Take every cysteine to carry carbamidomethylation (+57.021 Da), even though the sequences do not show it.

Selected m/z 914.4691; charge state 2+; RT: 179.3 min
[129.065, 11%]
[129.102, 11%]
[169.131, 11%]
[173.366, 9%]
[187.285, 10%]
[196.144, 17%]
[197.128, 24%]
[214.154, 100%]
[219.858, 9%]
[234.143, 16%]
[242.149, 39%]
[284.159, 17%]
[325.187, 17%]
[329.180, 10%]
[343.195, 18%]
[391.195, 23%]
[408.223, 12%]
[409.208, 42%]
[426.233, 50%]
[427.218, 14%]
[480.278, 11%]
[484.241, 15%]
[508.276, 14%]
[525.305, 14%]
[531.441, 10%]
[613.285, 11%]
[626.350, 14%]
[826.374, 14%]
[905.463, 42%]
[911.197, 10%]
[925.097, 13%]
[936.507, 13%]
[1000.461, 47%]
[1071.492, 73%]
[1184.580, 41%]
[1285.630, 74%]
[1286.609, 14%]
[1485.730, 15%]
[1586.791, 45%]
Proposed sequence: QITTVTLASSNVESYSK - 99%
Backbone bonds with an ion: 9 of 16; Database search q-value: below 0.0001; Measured neutral mass: 1826.924 Da
Peaks accounted for:
  234.143 y2
  484.241 y4
  613.285 y5
  1000.461 y9
  1071.492 y10
  1184.580 y11
  1285.630 y12
  1485.730 y14
  1586.791 y15
  242.149 b2
  343.195 b3
  129.102 y1-H2O
  325.187 b3-H2O
  426.233 b4-H2O
  427.218 b4-NH3
  525.305 b5-H2O
  626.350 b6-H2O
  214.154 a2
  905.463 prec-H2O++

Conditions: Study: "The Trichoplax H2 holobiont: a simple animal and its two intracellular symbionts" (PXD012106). The sample derives from Trichoplax sp. H2. Sample conditions: material: whole animals. The digesting enzyme was trypsin. MS instrument: Q Exactive | fragmentation: HCD.